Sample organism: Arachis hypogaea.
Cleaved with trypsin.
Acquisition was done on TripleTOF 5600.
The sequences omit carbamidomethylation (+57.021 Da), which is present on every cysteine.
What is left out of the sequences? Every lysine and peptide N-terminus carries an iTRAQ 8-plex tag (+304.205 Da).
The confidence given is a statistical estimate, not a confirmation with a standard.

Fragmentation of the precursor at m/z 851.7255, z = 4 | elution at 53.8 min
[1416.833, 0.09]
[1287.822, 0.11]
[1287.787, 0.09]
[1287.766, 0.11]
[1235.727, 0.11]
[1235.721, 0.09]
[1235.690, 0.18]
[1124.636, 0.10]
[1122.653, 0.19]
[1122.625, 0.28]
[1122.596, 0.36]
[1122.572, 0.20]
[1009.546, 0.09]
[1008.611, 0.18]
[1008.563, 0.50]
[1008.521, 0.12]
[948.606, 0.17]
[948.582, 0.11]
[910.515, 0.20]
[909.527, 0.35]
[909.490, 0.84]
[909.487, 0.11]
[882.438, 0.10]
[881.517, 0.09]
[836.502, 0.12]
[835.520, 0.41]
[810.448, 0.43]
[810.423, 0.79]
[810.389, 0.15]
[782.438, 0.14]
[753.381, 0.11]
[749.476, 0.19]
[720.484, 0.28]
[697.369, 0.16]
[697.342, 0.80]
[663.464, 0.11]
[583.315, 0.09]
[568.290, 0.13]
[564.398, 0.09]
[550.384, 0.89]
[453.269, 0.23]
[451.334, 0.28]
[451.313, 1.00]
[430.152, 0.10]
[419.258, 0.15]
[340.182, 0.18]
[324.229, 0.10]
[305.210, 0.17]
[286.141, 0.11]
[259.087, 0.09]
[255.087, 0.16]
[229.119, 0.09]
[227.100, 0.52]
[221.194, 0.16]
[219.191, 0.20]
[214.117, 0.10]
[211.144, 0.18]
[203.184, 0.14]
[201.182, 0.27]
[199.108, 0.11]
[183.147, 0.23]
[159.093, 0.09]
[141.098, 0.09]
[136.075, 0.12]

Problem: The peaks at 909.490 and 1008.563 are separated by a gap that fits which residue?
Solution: The gap equals 99.073 and corresponds to valine (V), which has a residue mass of 99.068.

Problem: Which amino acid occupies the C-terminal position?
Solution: Lysine, i.e. K.

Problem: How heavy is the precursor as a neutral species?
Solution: 3402.873 Da. Working: subtract the proton mass 1.00728 from the m/z, then multiply by 4.

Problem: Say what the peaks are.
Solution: y1 451.313 | y2 550.384 | y3 663.464 | y4 720.484 | y5 835.520 | y6 948.606 | y9 1287.787 | y10 1416.833 | b1 419.258 | b3 697.342 | b4 810.423 | b5 909.490 | b6 1008.563 | b7 1122.596 | b8 1235.690 | PL-CO internal 183.147 | EP-CO internal 199.108 | PL internal 211.144 | VN internal 214.117 | EP internal 227.100 | DI internal 229.119 | IDG internal 286.141 | PLI internal 324.229 | EPL internal 340.182 | QGDE internal 430.152 | EPLI internal 453.269 | immonium Y 136.075 | intact tag 305.210

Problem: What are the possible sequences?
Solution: NYDIVVNIQGDEPLIEPEIIDGIVK - firm, 99%

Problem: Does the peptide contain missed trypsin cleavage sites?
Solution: Count: 0.

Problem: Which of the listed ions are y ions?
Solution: y1, y2, y3, y4, y5, y6, y9 and y10.